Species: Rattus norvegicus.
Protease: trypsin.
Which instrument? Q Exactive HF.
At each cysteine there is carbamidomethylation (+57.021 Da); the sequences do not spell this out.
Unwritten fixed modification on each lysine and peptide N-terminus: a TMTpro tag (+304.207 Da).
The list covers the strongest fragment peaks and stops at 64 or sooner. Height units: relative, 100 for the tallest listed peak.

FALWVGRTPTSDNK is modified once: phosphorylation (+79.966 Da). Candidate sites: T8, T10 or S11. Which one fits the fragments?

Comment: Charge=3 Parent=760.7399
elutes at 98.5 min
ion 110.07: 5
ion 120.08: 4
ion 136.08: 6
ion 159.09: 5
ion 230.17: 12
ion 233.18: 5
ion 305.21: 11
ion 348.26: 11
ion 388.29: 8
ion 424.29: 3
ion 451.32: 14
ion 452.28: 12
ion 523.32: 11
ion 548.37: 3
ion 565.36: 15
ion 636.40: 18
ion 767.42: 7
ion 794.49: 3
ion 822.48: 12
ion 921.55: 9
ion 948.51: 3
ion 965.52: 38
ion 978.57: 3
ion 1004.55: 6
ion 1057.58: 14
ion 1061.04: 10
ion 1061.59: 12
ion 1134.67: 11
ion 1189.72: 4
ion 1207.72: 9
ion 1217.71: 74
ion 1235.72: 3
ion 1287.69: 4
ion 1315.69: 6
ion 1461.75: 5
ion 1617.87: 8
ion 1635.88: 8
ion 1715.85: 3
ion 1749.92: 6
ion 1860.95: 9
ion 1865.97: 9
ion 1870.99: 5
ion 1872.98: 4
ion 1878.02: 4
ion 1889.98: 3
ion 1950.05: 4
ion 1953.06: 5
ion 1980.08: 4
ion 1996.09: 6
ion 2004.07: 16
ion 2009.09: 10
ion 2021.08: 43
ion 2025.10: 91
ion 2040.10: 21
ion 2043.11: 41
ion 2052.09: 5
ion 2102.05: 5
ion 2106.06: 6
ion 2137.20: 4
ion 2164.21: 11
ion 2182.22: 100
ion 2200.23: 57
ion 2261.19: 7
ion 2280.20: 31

The modification must be on T8, not on T10, to fit y6 at 965.52 and b8 at 1315.69. Ion(s) y4 at 767.42, y6 at 965.52 and b8 at 1315.69: match for T8, no match for S11. Site assignment: T8 (FALWVGRT(ph)PTSDNK).

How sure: high
Explained peaks:
451.32 y1
565.36 y2
767.42 y4
965.52 y6
452.28 b1
523.32 b2
636.40 b3
822.48 b4
921.55 b5
978.57 b6
1134.67 b7
1315.69 b8
1715.85 b12
1217.71 b8-H3PO4
1617.87 b12-H3PO4
424.29 a1
794.49 a4
1287.69 a8
2280.20 p
120.08 F immonium
159.09 W immonium
305.21 whole tag